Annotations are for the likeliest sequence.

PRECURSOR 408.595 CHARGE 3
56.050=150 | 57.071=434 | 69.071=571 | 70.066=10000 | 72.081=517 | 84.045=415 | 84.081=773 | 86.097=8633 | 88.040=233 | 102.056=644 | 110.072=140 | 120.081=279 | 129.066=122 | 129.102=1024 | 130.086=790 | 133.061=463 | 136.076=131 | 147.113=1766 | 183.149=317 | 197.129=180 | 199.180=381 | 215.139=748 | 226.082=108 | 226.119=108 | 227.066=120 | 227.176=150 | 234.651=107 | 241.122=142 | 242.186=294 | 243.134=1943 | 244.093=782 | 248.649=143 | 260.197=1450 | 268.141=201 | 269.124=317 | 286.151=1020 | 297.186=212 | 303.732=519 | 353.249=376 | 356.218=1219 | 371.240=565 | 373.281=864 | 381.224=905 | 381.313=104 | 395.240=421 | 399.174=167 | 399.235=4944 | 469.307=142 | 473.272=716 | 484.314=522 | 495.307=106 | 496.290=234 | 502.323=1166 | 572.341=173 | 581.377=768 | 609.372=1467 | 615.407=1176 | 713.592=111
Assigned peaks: 70.07 = immonium P, 84.05 = immonium E-H2O, 84.08 = immonium K-NH3, 86.10 = immonium L/I, 102.06 = a1, 129.10 = y1-H2O, 130.09 = y1-NH3, 147.11 = y1, 199.18 = internal-II-CO, 215.14 = internal-IE-CO, 227.18 = internal-II, 242.19 = y2-H2O, 243.13 = internal-IE, 248.65 = b4²⁺, 260.20 = y2, 268.14 = b2-H2O, 269.12 = b2-NH3, 286.15 = b2, 356.22 = internal-IIE, 371.24 = a3, 373.28 = y3, 381.22 = b3-H2O, 399.24 = b3, 484.31 = y4-H2O, 496.29 = b4, 502.32 = y4, 581.38 = a5, 609.37 = b5, 615.41 = y5
Candidates, best first:
1) ERLPIIELLK (near certain)
Modified residues: none
Molecular formula: C57H102N14O15
Matched intensity: 85%
Bond coverage: 8 of 9
Organism: Fructobacillus tropaeoli
Order not fixed by the main ion series: E1-R2

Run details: Organism: Fructobacillus tropaeoli. Recorded for this sample: strain: CRL 2034; material: cell-free extract; medium: MRSf; time: 24 h growth; extract: size-exclusion chromatography selenium peak fraction, trypsin digest. Proteolysis was carried out with trypsin. Data were collected with HCD fragmentation on Q Exactive HF.